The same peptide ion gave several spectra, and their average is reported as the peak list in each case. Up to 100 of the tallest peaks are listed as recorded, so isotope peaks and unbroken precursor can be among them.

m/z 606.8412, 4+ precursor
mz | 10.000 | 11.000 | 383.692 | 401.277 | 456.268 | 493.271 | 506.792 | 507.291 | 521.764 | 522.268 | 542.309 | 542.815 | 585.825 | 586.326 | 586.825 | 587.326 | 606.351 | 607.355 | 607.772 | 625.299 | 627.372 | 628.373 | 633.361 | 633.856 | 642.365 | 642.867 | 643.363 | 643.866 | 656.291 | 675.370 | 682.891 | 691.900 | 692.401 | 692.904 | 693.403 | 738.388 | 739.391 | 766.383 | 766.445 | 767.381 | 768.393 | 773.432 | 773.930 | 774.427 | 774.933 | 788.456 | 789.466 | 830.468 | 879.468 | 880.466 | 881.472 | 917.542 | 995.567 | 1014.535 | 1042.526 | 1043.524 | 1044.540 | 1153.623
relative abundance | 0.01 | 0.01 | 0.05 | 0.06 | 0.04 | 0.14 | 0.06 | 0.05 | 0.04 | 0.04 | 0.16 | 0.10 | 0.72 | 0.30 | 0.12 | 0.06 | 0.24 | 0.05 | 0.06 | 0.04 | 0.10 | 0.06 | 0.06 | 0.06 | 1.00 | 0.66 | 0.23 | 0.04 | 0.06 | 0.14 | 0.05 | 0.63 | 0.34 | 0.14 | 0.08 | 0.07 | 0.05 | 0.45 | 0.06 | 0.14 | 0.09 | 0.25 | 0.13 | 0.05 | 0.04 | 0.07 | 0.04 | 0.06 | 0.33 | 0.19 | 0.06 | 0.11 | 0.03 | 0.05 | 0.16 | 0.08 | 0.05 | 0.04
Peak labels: 401.277: y3 | 627.372: y5 | 456.268: y7++ | 506.792: y8++ | 542.309: y9++ | 585.825: y10++ | 642.365: y11++ | 691.900: y12++ | 773.432: y13++ | 493.271: b4 | 766.383: b6 | 383.692: b6++ | 879.468: b7 | 1042.526: b8 | 521.764: b8++ | 766.445: y6-NH3 | 1153.623: y10-NH3 | 633.361: y11-H2O++ | 633.856: y11-NH3++ | 682.891: y12-H2O++ | 738.388: a6 | 1014.535: a8 | 507.291: y8++ 13C | 522.268: b8++ 13C | 542.815: y9++ 13C | 586.326: y10++ 13C | 586.825: y10++ 13C2 | 587.326: y10++ 13C3 | 628.373: y5 13C | 642.867: y11++ 13C | 643.363: y11++ 13C2 | 643.866: y11++ 13C3 | 692.401: y12++ 13C | 692.904: y12++ 13C2 | 693.403: y12++ 13C3 | 739.391: a6 13C | 767.381: b6 13C | 768.393: b6 13C2 | 773.930: y13++ 13C | 774.427: y13++ 13C2 | 774.933: y13++ 13C3 | 880.466: b7 13C | 881.472: b7 13C2 | 1043.524: b8 13C | 1044.540: b8 13C2
Peptide: LIHELC[Carbamidomethyl]LYVLSATQRPQ[Deamidated]LIR 95%; alternatively LIHELC[Carbamidomethyl]LYVLSATQ[Deamidated]RPQLIR 5%
Modified residues: carbamidomethylation on C6 and deamidation on Q17 | Molecular formula: C109H182N30O30S | Monoisotopic mass: 2423.3359 Da | Backbone bonds with an ion: 11 of 19 | Residues the ladder does not order: L1-E4, L5-C6, Q14-R15, P16-Q17, L18-R20

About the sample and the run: Sample organism: Zea mays. Which fragmentation method? CID.